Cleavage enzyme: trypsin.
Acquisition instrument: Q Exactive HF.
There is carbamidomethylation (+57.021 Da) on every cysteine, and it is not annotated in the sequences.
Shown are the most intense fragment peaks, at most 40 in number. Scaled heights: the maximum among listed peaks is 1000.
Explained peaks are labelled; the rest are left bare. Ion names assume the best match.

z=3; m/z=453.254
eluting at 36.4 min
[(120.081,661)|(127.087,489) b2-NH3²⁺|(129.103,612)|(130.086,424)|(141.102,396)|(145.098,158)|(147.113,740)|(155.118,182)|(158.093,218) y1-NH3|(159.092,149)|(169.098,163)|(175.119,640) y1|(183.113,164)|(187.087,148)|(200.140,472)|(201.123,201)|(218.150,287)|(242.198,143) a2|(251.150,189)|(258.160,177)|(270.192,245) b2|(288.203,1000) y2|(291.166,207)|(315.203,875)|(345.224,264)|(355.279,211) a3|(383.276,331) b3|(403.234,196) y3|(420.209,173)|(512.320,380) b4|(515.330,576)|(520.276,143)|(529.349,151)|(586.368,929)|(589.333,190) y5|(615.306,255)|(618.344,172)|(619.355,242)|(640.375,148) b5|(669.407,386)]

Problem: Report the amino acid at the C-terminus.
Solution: That is arginine (R).

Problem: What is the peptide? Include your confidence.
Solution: RIIEQESVDLR - firm, 99%

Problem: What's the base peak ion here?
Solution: The annotation at m/z 288.203 is y2, which stands for the last 2 residues (LR), charge 1+.

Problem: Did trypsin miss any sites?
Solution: Missed cleavage count: 1; located after R1.

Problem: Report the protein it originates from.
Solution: Translation initiation factor IF-2 (infB, B4F2B9, Proteus mirabilis), residues 782 to 792.

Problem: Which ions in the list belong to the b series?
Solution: b2, b3, b4 and b5.